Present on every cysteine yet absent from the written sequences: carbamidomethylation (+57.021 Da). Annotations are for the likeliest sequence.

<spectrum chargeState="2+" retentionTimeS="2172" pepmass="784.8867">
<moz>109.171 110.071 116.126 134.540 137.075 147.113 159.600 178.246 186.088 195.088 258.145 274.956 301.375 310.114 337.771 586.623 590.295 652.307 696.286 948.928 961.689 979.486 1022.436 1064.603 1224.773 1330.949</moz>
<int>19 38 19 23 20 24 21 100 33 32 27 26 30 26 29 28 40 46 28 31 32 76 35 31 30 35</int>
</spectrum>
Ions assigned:
147.11,y1 +K
590.30,y4 +WQE
195.09,b2 +HG
310.11,b3 +D
652.31,b6 +TQL
979.49,b9 +LVD
258.15,y2-H2O
110.07,H immonium
Leading candidate: HGDTQLLVDWQEK
Certainty: 90%
Theoretical neutral mass: 1567.7631 Da; Bonds covered: 5 of 12; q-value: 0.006; Taxon: Prevotella intermedia; Residues whose order the peaks leave open: H1-G2, T4-L6, L7-D9, W10-E12

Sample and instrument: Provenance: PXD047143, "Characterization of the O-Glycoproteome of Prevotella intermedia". Species sampled: Prevotella intermedia ATCC 25611 = DSM 20706. Conditions of this sample: strain: ATCC 25611. The proteins underwent trypsin digestion. Spectra were acquired on Orbitrap Fusion Lumos.